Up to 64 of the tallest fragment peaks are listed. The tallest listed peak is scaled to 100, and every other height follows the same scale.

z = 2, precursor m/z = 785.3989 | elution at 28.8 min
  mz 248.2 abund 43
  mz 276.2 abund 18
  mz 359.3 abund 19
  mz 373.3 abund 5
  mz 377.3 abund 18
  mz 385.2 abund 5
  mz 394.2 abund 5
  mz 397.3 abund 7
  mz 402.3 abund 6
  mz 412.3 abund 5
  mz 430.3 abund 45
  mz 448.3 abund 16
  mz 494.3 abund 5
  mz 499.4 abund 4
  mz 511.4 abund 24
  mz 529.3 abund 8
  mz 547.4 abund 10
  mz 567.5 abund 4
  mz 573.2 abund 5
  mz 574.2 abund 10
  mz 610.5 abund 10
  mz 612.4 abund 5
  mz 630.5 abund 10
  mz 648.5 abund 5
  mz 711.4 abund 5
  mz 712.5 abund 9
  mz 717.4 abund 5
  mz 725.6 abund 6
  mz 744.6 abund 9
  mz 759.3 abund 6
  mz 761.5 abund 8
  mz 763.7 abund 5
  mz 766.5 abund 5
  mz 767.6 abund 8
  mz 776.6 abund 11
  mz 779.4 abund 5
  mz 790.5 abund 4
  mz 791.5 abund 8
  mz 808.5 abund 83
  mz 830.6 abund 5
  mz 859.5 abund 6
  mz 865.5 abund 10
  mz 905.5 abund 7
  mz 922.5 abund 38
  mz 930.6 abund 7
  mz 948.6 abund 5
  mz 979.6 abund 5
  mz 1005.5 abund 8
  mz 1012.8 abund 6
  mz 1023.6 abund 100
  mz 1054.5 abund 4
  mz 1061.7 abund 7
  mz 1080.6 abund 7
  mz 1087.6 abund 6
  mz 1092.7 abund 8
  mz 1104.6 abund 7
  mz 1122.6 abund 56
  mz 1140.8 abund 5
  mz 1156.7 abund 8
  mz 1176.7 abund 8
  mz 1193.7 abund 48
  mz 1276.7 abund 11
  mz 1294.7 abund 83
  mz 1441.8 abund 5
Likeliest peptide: [Carbamidomethyl]-AFTAVTNPTVNSYK, 75%
Observed mass: 1568.783 Da
Fragment matches: 248.2 is a2; 276.2 is b2; 359.3 is b3-H2O; 377.3 is b3; 397.3 is y3; 430.3 is b4-H2O; 448.3 is b4; 494.3 is y4-NH3; 511.4 is y4; 529.3 is b5-H2O; 547.4 is b5; 610.5 is y5; 630.5 is b6-H2O; 648.5 is b6; 711.4 is y6; 712.5 is y13-H2O++; 744.6 is b7-H2O; 776.6 is prec-H2O++; 790.5 is y7-H2O; 791.5 is y7-NH3; 808.5 is y7; 859.5 is b8; 905.5 is y8-NH3; 922.5 is y8; 1005.5 is y9-H2O; 1023.6 is y9; 1104.6 is y10-H2O; 1122.6 is y10; 1156.7 is b11-NH3; 1176.7 is y11-NH3; 1193.7 is y11; 1276.7 is y12-H2O; 1294.7 is y12; 1441.8 is y13

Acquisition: Sample details: run type: fraction series; organism: Candidatus Nanohaloarchaeum antarcticus with Halorubrum lacusprofundi (enrichment co-culture); material: cells (whole cell protein extract); extract: SDS-PAGE gel slice, in-gel trypsin digest; fraction: gel slice 52-95 kDa. The proteins were cleaved with trypsin. The experiment used Orbitrap Fusion Lumos as its mass spectrometer. Fragment masses are of low resolution, good to about 0.5 m/z.